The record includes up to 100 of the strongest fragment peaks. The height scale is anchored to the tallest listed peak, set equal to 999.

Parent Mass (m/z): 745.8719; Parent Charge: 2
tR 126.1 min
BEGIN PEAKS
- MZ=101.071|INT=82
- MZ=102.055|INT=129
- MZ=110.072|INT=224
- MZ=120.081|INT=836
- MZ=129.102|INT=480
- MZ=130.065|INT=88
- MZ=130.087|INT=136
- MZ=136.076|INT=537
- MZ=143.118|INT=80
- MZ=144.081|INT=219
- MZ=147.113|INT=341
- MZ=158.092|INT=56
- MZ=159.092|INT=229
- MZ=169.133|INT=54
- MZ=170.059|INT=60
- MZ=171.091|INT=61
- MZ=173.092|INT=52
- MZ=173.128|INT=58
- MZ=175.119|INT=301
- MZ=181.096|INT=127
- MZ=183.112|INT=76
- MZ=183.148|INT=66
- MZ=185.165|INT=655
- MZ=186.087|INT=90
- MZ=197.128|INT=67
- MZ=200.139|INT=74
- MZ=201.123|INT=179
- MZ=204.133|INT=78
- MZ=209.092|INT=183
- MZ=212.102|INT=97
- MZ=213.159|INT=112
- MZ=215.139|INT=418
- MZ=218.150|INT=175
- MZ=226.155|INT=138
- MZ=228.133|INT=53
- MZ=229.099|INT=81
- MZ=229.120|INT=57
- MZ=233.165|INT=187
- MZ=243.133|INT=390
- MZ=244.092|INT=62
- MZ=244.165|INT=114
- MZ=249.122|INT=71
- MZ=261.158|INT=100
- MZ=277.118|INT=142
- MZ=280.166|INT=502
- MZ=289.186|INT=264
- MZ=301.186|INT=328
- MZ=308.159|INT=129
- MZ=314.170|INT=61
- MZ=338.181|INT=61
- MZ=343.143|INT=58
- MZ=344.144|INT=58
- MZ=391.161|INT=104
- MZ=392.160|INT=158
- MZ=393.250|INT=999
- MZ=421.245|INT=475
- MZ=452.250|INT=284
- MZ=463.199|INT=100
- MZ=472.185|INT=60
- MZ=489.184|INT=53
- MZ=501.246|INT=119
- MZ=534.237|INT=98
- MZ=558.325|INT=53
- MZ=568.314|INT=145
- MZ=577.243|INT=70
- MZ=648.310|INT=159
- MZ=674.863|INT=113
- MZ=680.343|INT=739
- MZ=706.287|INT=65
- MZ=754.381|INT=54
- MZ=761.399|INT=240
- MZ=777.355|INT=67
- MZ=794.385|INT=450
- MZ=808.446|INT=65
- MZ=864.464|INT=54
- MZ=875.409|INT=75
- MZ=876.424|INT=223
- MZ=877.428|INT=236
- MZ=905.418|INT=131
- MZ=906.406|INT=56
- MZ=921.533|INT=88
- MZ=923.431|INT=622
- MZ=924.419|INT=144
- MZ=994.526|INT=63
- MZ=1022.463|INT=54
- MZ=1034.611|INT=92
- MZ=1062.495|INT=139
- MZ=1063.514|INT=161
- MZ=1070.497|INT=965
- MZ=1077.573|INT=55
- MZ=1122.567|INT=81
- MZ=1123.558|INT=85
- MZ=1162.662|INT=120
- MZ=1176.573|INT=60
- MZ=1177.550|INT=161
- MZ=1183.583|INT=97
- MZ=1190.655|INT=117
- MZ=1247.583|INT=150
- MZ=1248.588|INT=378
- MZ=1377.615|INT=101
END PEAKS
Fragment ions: 147.11 y1, 218.15 y2, 289.19 y3, 452.25 y4, 680.34 y6, 794.39 y7, 923.43 y8, 1070.50 y9, 1183.58 y10, 209.09 b2, 308.16 b3, 421.25 b4, 568.31 b5, 129.10 y1-18, 130.09 y1-17, 200.14 y2-18, 201.12 y2-17, 777.36 y7-17, 905.42 y8-18, 906.41 y8-17, 1022.46 b9-17, 181.10 a2, 280.17 a3, 393.25 a4, 169.13 PV-28 internal, 185.17 VI-28 internal, 197.13 PV internal, 212.10 NP internal, 213.16 VI internal, 229.10 PM internal, 233.17 IF-28 internal, 244.09 EN internal, 249.12 FE-28 internal, 261.16 IF internal, 277.12 FE internal, 343.14 NPM internal, 391.16 FEN internal, 463.20 PMYA internal, 472.19 ENPM internal, 534.24 PMYAA internal, 101.07 immonium Q, 102.06 immonium E, 120.08 immonium F, 136.08 immonium Y
Peptide matches:
  [-17.0265]-QPVIFENPMYAAK - 99%
Formula: C70H103N15O19S | Bonds covered: 10 of 12 | Protein's organism: Mus musculus
Probably co-isolated: IEANWDLFYYR [z=2] - 175.12 y1, 243.13 b2, 314.17 b3, 338.18 y2, 501.25 y3, 648.31 y4, 761.40 y5, 876.42 y6, 1247.58 y9

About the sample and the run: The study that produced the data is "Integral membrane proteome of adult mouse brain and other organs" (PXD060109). Source organism: Mus musculus. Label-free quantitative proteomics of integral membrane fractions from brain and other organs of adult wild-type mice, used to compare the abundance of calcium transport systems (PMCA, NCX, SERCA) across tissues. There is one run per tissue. Experimental condition: genotype: wild type; material: kidney; extract: integral membrane fraction (carbonate-extracted); time: adult. The proteins underwent trypsin digestion.